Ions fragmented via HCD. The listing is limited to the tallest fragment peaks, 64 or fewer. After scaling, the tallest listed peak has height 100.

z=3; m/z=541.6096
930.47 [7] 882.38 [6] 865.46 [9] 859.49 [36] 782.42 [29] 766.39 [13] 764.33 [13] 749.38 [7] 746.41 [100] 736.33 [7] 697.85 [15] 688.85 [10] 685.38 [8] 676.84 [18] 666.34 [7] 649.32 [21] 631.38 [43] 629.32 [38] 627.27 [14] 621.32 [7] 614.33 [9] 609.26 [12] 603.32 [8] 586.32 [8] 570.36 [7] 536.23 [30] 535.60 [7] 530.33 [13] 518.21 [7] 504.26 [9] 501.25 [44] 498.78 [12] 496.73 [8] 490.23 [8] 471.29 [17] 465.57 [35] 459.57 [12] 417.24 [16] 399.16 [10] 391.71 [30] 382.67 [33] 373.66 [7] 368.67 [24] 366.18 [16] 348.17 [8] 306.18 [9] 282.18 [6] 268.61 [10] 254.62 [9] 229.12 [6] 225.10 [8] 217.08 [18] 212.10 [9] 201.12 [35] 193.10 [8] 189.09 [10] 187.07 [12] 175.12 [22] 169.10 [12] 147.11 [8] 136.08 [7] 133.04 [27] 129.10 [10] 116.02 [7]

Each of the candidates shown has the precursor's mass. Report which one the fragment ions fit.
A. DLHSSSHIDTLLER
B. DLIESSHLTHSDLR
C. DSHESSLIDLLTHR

A, that is, DLHSSSHIDTLLER. b and y ion matches: 15 for A, 3 for B and 1 for C.

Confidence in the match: confident
Marked peaks:
| m/z | ion |
|---|---|
| 175.12 | y1 |
| 189.09 | int(DT-CO) |
| 201.12 | a2 |
| 217.08 | int(DT) |
| 225.10 | int(HS) |
| 229.12 | b2 |
| 348.17 | b3-H2O |
| 366.18 | b3 |
| 373.66 | b7-H2O 2+ |
| 382.67 | b7 2+ |
| 399.16 | int(HSSS) |
| 417.24 | y3 |
| 465.57 | y12 3+ |
| 496.73 | b9 2+ |
| 498.78 | y8 2+ |
| 530.33 | y4 |
| 535.60 | p-H2O 3+ |
| 609.26 | b6-H2O |
| 627.27 | b6 |
| 629.32 | y11 2+ |
| 631.38 | y5 |
| 688.85 | y12-H2O 2+ |
| 697.85 | y12 2+ |
| 736.33 | a7 |
| 746.41 | y6 |
| 764.33 | b7 |
| 859.49 | y7 |